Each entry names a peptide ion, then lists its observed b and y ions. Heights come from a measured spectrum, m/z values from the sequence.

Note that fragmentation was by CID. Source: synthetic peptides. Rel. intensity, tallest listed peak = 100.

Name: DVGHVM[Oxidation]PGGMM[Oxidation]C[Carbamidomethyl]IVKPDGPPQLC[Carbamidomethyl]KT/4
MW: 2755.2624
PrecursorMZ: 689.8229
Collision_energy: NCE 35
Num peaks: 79
204.599 1 y3(2+)
215.103 2 b2
248.160 3 y2
254.629 1 b5(2+)
261.141 1 y4(2+)
272.124 1 b3
325.171 1 y5(2+)
328.147 5 b6(2+)
373.697 3 y6(2+)
376.673 1 b7(2+)
405.184 8 b8(2+)
408.191 6 y3
409.183 4 b4
414.217 2 y11(3+)
422.223 7 y7(2+)
433.695 12 b9(2+)
447.239 1 y12(3+)
450.734 4 y8(2+)
499.215 30 b10(2+)
508.247 6 y9(2+)
508.251 6 b5
521.275 7 y4
538.278 11 y14(3+)
556.774 20 y10(2+)
572.733 45 b11(2+)
581.268 14 b16(3+)
620.821 23 y11(2+)
638.617 16 b18(3+)
649.334 11 y5
652.748 40 b12(2+)
655.287 76 b6
668.984 32 y18(3+)
670.356 60 y12(2+)
670.968 55 b19(3+)
701.335 79 y19(3+)
703.319 5 b20(3+)
709.290 33 b13(2+)
726.898 36 y13(2+)
746.387 36 y6
750.347 17 y20(3+)
752.340 3 b7
758.824 17 b14(2+)
783.370 19 y21(3+)
783.700 19 b22(3+)
806.913 96 y14(2+)
809.361 12 b8
822.872 6 b15(2+)
837.044 6 b23(3+)
843.439 17 y7
848.063 68 y23(3+)
866.383 14 b9
871.398 10 b16(2+)
879.742 20 b24(3+)
880.431 100 y15(2+)
900.461 15 y8
928.912 6 b17(2+)
945.951 5 y16(2+)
957.422 40 b18(2+)
974.462 23 y17(2+)
997.423 19 b10
1002.972 5 y18(2+)
1005.949 3 b19(2+)
1015.488 2 y9
1051.499 17 y19(2+)
1054.475 2 b20(2+)
1112.541 5 y10
1118.505 4 b21(2+)
1125.016 2 y20(2+)
1144.458 5 b11
1175.047 3 b22(2+)
1240.635 1 y11
1243.080 1 y22(2+)
1271.591 1 y23(2+)
1304.489 1 b12
1321.125 1 y24(2+)
1339.704 1 y12
1417.573 1 b13
1452.788 1 y13
1516.641 1 b14

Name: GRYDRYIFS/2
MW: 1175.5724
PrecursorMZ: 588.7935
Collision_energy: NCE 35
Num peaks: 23
214.130 7 b2
246.614 1 b4(2+)
253.118 21 y2
324.664 27 b5(2+)
343.187 1 y5(2+)
366.202 1 y3
377.193 5 b3
400.701 1 y6(2+)
406.196 20 b6(2+)
462.738 35 b7(2+)
482.232 2 y7(2+)
492.220 72 b4
529.266 2 y4
536.272 100 b8(2+)
560.283 74 y8(2+)
648.321 5 b5
685.367 70 y5
800.394 9 y6
811.385 1 b6
924.469 2 b7
963.457 25 y7
1071.537 1 b8
1119.558 1 y8

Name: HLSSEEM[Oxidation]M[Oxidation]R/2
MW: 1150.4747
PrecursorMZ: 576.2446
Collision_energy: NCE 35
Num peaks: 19
251.150 55 b2
322.154 2 y2
338.182 2 b3
342.153 1 b6(2+)
364.141 1 y5(2+)
407.657 2 y6(2+)
425.214 1 b4
469.190 7 y3
489.189 1 b8(2+)
507.715 12 y8(2+)
554.257 19 b5
598.232 8 y4
683.299 10 b6
727.275 8 y5
814.307 21 y6
830.335 1 b7
901.339 100 y7
977.370 2 b8
1014.423 28 y8

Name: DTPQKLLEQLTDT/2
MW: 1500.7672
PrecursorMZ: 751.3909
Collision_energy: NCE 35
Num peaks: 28
217.082 3 b2
235.092 2 y2
314.135 1 b3
336.140 6 y3
342.190 1 b6(2+)
442.193 2 b4
449.224 7 y4
527.282 11 b9(2+)
570.288 9 b5
577.283 23 y5
583.824 49 b10(2+)
634.348 91 b11(2+)
643.354 100 y11(2+)
683.372 41 b6
691.862 46 b12(2+)
693.877 3 y12(2+)
706.325 28 y6
796.456 43 b7
819.409 7 y7
925.499 34 b8
932.494 4 y8
1053.557 24 b9
1060.589 3 y9
1166.642 30 b10
1188.647 1 y10
1267.689 12 b11
1285.700 2 y11
1382.716 1 b12

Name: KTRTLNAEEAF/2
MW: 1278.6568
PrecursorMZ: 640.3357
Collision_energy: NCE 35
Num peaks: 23
230.150 1 b2
237.123 3 y2
357.716 1 b6(2+)
366.166 1 y3
386.251 2 b3
393.235 2 b7(2+)
457.756 11 b8(2+)
487.299 1 b4
495.209 1 y4
522.278 36 b9(2+)
557.796 100 b10(2+)
576.288 1 y10(2+)
600.383 5 b5
680.289 1 y6
714.426 6 b6
785.463 8 b7
793.373 1 y7
894.420 1 y8
914.505 14 b8
1043.548 7 b9
1050.521 1 y9
1114.585 3 b10
1151.569 4 y10

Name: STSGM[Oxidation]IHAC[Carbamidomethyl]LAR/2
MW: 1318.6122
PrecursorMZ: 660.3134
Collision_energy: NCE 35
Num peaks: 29
189.087 1 b2
246.156 7 y2
276.119 3 b3
333.140 2 b4
359.240 7 y3
365.663 1 b7(2+)
401.182 3 b8(2+)
420.729 2 y7(2+)
480.176 6 b5
481.197 2 b9(2+)
494.247 8 y8(2+)
519.271 40 y4
522.758 33 y9(2+)
566.273 85 y10(2+)
573.258 5 b11(2+)
590.308 69 y5
593.260 9 b6
616.797 46 y11(2+)
727.367 100 y6
730.319 26 b7
801.356 15 b8
840.451 39 y7
961.387 5 b9
987.486 4 y8
1044.508 8 y9
1074.471 11 b10
1131.540 8 y10
1145.508 16 b11
1232.587 1 y11

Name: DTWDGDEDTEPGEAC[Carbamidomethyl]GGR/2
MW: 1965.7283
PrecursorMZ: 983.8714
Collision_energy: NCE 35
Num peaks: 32
289.162 1 y3
403.161 1 b3
449.193 4 y4
518.188 2 b4
520.230 10 y5
575.210 1 b5
639.257 1 y12(2+)
649.272 2 y6
690.237 3 b6
706.294 2 y7
725.281 1 y14(2+)
803.346 100 y8
819.279 4 b7
875.834 9 y16(2+)
932.389 11 y9
934.306 5 b8
1033.437 5 y10
1035.354 8 b9
1148.464 9 y11
1164.396 40 b10
1261.449 1 b11
1277.506 4 y12
1318.471 1 b12
1392.533 1 y13
1447.513 6 b13
1449.555 5 y14
1518.550 2 b14
1564.582 2 y15
1678.581 1 b15
1735.602 1 b16
1750.661 1 y16
1792.624 1 b17

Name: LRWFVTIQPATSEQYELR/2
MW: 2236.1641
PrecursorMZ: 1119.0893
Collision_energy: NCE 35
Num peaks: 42
417.246 2 y3
456.272 3 b3
548.767 1 y9(2+)
571.329 1 b9(2+)
580.309 5 y4
597.293 1 y10(2+)
603.340 5 b4
657.372 3 b11(2+)
661.323 1 y11(2+)
700.888 1 b12(2+)
702.409 9 b5
708.367 32 y5
717.865 1 y12(2+)
765.409 1 b13(2+)
768.389 6 y13(2+)
803.456 9 b6
829.438 1 b14(2+)
837.410 9 y6
891.457 1 y15(2+)
916.540 24 b7
924.442 11 y7
975.491 1 b16(2+)
984.497 4 y16(2+)
1025.490 11 y8
1032.033 3 b17(2+)
1044.599 79 b8
1062.547 9 y17(2+)
1141.652 2 b9
1193.580 100 y10
1212.689 11 b10
1313.736 8 b11
1321.638 35 y11
1400.769 8 b12
1434.722 25 y12
1529.811 46 b13
1535.770 40 y13
1634.838 16 y14
1657.870 9 b14
1781.907 10 y15
1820.933 5 b15
1949.976 48 b16
1967.986 29 y16

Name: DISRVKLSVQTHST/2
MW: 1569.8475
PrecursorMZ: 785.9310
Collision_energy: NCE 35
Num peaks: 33
229.118 1 b2
316.150 1 b3
344.156 7 y3
380.185 1 y7(2+)
445.204 5 y4
450.269 1 b8(2+)
472.251 6 b4
550.309 1 y10(2+)
563.833 1 b10(2+)
571.320 6 b5
573.263 6 y5
614.356 6 b11(2+)
628.359 2 y11(2+)
671.875 10 y12(2+)
672.331 8 y6
682.886 100 b12(2+)
699.415 21 b6
726.402 95 b13(2+)
728.418 45 y13(2+)
759.363 27 y7
812.499 15 b7
872.447 11 y8
899.531 6 b8
998.599 22 b9
1000.542 5 y9
1099.611 3 y10
1126.658 26 b10
1227.706 13 b11
1255.712 1 y11
1342.744 1 y12
1364.765 1 b12
1451.797 1 b13
1455.828 1 y13